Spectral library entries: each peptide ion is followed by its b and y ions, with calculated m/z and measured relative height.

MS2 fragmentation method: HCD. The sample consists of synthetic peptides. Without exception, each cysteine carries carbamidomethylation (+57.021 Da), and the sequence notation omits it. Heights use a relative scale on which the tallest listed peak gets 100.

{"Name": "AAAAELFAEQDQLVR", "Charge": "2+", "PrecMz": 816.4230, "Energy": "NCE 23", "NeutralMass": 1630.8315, "ms2": [[143.0815, 8, "b(2)"], [175.1190, 39, "y(1)"], [214.1186, 25, "b(3)"], [274.1874, 23, "y(2)"], [285.1557, 25, "b(4)"], [387.2714, 17, "y(3)"], [414.1983, 50, "b(5)"], [515.3300, 14, "y(4)"], [527.2824, 66, "b(6)"], [553.2855, 2, "y(9)^2"], [609.8275, 4, "y(10)^2"], [630.3569, 25, "y(5)"], [674.3508, 52, "b(7)"], [709.8674, 9, "y(12)^2"], [745.3879, 34, "b(8)"], [758.4155, 36, "y(6)"], [874.4305, 13, "b(9)"], [887.4581, 59, "y(7)"], [958.4952, 98, "y(8)"], [1002.4891, 7, "b(10)"], [1105.5636, 100, "y(9)"], [1117.5160, 5, "b(11)"], [1218.6477, 39, "y(10)"], [1245.5746, 5, "b(12)"], [1347.6903, 18, "y(11)"], [1358.6587, 7, "b(13)"], [1418.7274, 4, "y(12)"], [1457.7271, 7, "b(14)"], [1489.7645, 1, "y(13)"]]}

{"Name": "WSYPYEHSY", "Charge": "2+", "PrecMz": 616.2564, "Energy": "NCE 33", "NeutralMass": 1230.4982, "ms2": [[182.0812, 7, "y(1)"], [268.1110, 2, "y(4)^2"], [269.1132, 11, "y(2)"], [274.1186, 31, "b(2)"], [398.1690, 31, "y(6)^2"], [406.1721, 60, "y(3)"], [437.1819, 2, "b(3)"], [479.7007, 5, "y(7)^2"], [535.2147, 21, "y(4)"], [698.2780, 19, "y(5)"], [795.3308, 100, "y(6)"], [958.3941, 23, "y(7)"], [1045.4261, 15, "y(8)"]]}

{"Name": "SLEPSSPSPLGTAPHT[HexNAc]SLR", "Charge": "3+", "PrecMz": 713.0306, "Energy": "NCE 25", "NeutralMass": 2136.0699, "ms2": [[201.1234, 53, "b(2)"], [330.1660, 23, "b(3)"], [457.2405, 1, "y(6)^2"], [571.7936, 4, "y(9)^2"], [601.2828, 5, "b(6)"], [676.8621, 16, "y(11)^2"], [720.3781, 4, "y(12)^2"], [768.9045, 57, "y(13)^2"], [812.4205, 15, "y(14)^2"], [855.9365, 11, "y(15)^2"], [904.4629, 100, "y(16)^2"], [913.4738, 7, "y(6)"], [968.9842, 7, "y(17)^2"], [1142.5801, 2, "y(9)"]]}

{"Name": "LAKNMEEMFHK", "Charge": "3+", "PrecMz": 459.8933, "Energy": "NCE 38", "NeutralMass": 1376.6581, "ms2": [[147.1128, 63, "y(1)"], [185.1284, 13, "b(2)"], [281.6440, 3, "y(4)^2"], [284.1717, 100, "y(2)"], [313.2234, 2, "b(3)"], [427.2664, 21, "b(4)"], [431.2401, 37, "y(3)"], [533.2283, 2, "y(8)^2"], [558.3068, 10, "b(5)"], [562.2806, 27, "y(4)"], [687.3494, 2, "b(6)"], [691.3232, 27, "y(5)"], [820.3658, 17, "y(6)"], [951.4063, 13, "y(7)"], [1065.4492, 27, "y(8)"]]}

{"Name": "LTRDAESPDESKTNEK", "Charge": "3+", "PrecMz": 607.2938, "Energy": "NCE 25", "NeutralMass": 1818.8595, "ms2": [[147.1128, 15, "y(1)"], [310.1741, 3, "y(5)^2"], [343.6770, 2, "b(6)^2"], [353.6901, 34, "y(6)^2"], [387.1931, 13, "b(7)^2"], [390.1983, 6, "y(3)"], [418.2114, 31, "y(7)^2"], [435.7194, 6, "b(8)^2"], [486.2671, 3, "b(4)"], [491.2460, 21, "y(4)"], [493.2329, 11, "b(9)^2"], [524.2513, 100, "y(9)^2"], [557.3042, 3, "b(5)"], [557.7542, 15, "b(10)^2"], [567.7673, 74, "y(10)^2"], [619.3409, 13, "y(5)"], [665.3177, 7, "b(12)^2"], [667.8071, 6, "y(12)^2"], [686.3468, 50, "b(6)"], [706.3730, 24, "y(6)"], [715.8416, 4, "b(13)^2"], [725.3206, 3, "y(13)^2"], [772.8630, 3, "b(14)^2"], [773.3788, 83, "b(7)"], [835.4156, 7, "y(7)"], [837.3843, 33, "b(15)^2"], [853.8950, 3, "y(15)^2"], [950.4425, 16, "y(8)"], [985.4585, 25, "b(9)"], [1047.4952, 16, "y(9)"], [1114.5011, 18, "b(10)"], [1201.5331, 3, "b(11)"]]}

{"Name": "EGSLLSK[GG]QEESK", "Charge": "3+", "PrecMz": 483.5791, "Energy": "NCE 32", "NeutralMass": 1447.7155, "ms2": [[147.1128, 32, "y(1)"], [187.0713, 7, "b(2)"], [234.1448, 99, "y(2)"], [274.1034, 10, "b(3)"], [310.6479, 2, "y(5)^2"], [363.1874, 31, "y(3)"], [431.7169, 32, "y(6)^2"], [475.2329, 98, "y(7)^2"], [492.2300, 66, "y(4)"], [531.7749, 45, "y(8)^2"], [588.3170, 9, "y(9)^2"], [620.2886, 100, "y(5)"], [631.8329, 3, "y(10)^2"], [660.3437, 3, "y(11)^2"], [862.4265, 19, "y(6)"], [949.4585, 44, "y(7)"], [1062.5426, 10, "y(8)"]]}

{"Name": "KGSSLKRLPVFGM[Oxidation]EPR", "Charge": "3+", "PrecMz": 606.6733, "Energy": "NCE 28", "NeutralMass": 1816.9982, "ms2": [[175.1190, 10, "y(1)"], [186.1237, 5, "b(2)"], [272.1717, 100, "y(2)"], [533.8402, 10, "b(10)^2"], [605.2712, 10, "y(5)"], [673.3741, 10, "y(11)^2"], [729.9161, 10, "y(12)^2"], [752.3396, 10, "y(6)"], [773.4321, 10, "y(13)^2"], [773.9241, 50, "b(14)^2"], [816.9481, 20, "y(14)^2"], [845.4589, 70, "y(15)^2"]]}

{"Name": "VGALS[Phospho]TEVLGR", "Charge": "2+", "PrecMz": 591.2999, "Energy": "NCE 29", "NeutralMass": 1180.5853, "ms2": [[157.0972, 53, "b(2)"], [175.1190, 14, "y(1)"], [228.1343, 100, "b(3)"], [232.1404, 47, "y(2)"], [341.2183, 16, "b(4)"], [345.2245, 45, "y(3)"], [444.2929, 42, "y(4)"], [477.7364, 11, "y(8)^2"], [513.2550, 12, "y(9)^2"], [573.3355, 48, "y(5)"], [674.3832, 67, "y(6)"], [841.3815, 79, "y(7)"], [954.4656, 16, "y(8)"], [1025.5027, 10, "y(9)"], [1082.5242, 23, "y(10)"]]}

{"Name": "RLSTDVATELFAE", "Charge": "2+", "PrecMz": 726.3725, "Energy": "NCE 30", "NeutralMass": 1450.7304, "ms2": [[148.0604, 30, "y(1)"], [219.0975, 37, "y(2)"], [366.1660, 9, "y(3)"], [372.2060, 4, "b(7)^2"], [422.7298, 10, "b(8)^2"], [487.2511, 17, "b(9)^2"], [543.7931, 12, "b(10)^2"], [573.2991, 13, "b(5)"], [608.2926, 4, "y(5)"], [617.3273, 4, "b(11)^2"], [672.3675, 13, "b(6)"], [743.4046, 27, "b(7)"], [844.4523, 10, "b(8)"], [973.4949, 100, "b(9)"], [1086.5790, 83, "b(10)"], [1233.6473, 31, "b(11)"], [1304.6844, 4, "b(12)"]]}

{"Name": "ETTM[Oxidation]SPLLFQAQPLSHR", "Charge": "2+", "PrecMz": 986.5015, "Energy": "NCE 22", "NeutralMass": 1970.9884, "ms2": [[175.1190, 17, "y(1)"], [312.1779, 17, "y(2)"], [399.2099, 10, "y(3)"], [566.2126, 7, "b(5)"], [609.3467, 100, "y(5)"], [703.8988, 24, "y(12)^2"], [737.4053, 32, "y(6)"], [747.4148, 20, "y(13)^2"], [776.3495, 7, "b(7)"], [808.4424, 29, "y(7)"], [820.9325, 17, "y(14)^2"], [871.4564, 51, "y(15)^2"], [889.4335, 22, "b(8)"], [936.5010, 44, "y(8)"], [1036.5020, 10, "b(9)"], [1083.5695, 68, "y(9)"], [1164.5605, 10, "b(10)"], [1196.6534, 29, "y(10)"], [1363.6562, 20, "b(12)"], [1406.7903, 54, "y(12)"], [1493.8223, 20, "y(13)"]]}

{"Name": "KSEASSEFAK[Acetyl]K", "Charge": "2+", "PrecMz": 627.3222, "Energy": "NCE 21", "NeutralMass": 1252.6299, "ms2": [[147.1128, 33, "y(1)"], [216.1343, 7, "b(2)"], [317.2183, 27, "y(2)"], [345.1768, 7, "b(3)"], [388.2554, 5, "y(3)"], [416.2140, 8, "b(4)"], [535.3239, 18, "y(4)"], [554.2695, 8, "b(10)^2"], [719.3206, 8, "b(7)"], [751.3985, 7, "y(6)"], [838.4305, 16, "y(7)"], [866.3890, 7, "b(8)"], [909.4677, 27, "y(8)"], [937.4261, 17, "b(9)"], [1038.5103, 30, "y(9)"], [1107.5317, 56, "b(10)"], [1125.5422, 100, "y(10)"]]}

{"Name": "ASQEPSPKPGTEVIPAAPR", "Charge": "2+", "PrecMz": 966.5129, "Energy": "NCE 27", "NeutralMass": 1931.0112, "ms2": [[175.1190, 3, "y(1)"], [272.1717, 8, "y(2)"], [287.1350, 5, "b(3)"], [343.2088, 4, "y(3)"], [416.1776, 15, "b(4)"], [511.2987, 44, "y(5)"], [554.3115, 2, "y(11)^2"], [600.2624, 9, "b(6)"], [624.3828, 5, "y(6)"], [666.8853, 14, "y(13)^2"], [710.4014, 3, "y(14)^2"], [723.4512, 5, "y(7)"], [758.9277, 100, "y(15)^2"], [823.4490, 10, "y(16)^2"], [825.4101, 14, "b(8)"], [852.4938, 2, "y(8)"], [879.4570, 5, "b(18)^2"], [887.4783, 10, "y(17)^2"], [930.9943, 5, "y(18)^2"], [953.5414, 3, "y(9)"], [1010.5629, 3, "y(10)"], [1107.6157, 65, "y(11)"], [1209.5746, 4, "b(12)"], [1235.7107, 3, "y(12)"], [1308.6431, 3, "b(13)"], [1332.7634, 17, "y(13)"], [1419.7954, 6, "y(14)"], [1421.7271, 19, "b(14)"], [1516.8481, 22, "y(15)"], [1589.8170, 2, "b(16)"], [1660.8541, 4, "b(17)"]]}

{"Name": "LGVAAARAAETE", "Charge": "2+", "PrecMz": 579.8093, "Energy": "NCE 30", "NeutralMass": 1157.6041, "ms2": [[148.0604, 32, "y(1)"], [171.1128, 31, "b(2)"], [249.1081, 50, "y(2)"], [270.1812, 35, "b(3)"], [341.2183, 14, "b(4)"], [378.1507, 3, "y(3)"], [391.2376, 2, "b(9)^2"], [412.2554, 4, "b(5)"], [455.7589, 4, "b(10)^2"], [483.2926, 1, "b(6)"], [494.7565, 2, "y(10)^2"], [506.2827, 3, "b(11)^2"], [523.2673, 1, "y(11)^2"], [639.3937, 6, "b(7)"], [676.3260, 12, "y(6)"], [710.4308, 5, "b(8)"], [747.3632, 36, "y(7)"], [781.4679, 20, "b(9)"], [818.4003, 68, "y(8)"], [889.4374, 100, "y(9)"], [910.5105, 47, "b(10)"], [988.5058, 12, "y(10)"], [1011.5582, 11, "b(11)"], [1045.5272, 30, "y(11)"]]}